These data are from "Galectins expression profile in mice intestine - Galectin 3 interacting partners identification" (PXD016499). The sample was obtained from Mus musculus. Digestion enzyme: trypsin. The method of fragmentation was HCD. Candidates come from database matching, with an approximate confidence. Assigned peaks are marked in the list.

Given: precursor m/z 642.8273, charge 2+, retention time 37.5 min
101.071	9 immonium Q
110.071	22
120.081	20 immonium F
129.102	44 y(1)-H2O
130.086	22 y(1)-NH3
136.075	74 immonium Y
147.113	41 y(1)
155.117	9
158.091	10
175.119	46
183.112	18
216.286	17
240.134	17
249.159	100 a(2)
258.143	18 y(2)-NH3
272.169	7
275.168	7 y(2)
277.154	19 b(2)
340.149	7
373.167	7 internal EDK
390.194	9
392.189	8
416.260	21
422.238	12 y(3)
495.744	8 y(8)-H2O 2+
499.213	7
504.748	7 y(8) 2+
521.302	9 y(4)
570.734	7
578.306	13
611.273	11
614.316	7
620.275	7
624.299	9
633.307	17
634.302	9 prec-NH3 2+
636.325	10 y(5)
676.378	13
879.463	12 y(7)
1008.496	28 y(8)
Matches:
1) YIEDKDVFQK (0.99)
Calculated monoisotopic mass: 1283.6398 Da | Precursor mass error: +0.2 ppm | Matched intensity: 62% | Bond coverage: 7 of 9 | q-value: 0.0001 | Protein's organism: Mus musculus | Neutral mass: 1283.640 Da | Order not fixed by the main ion series: Y1-I2, D4-K5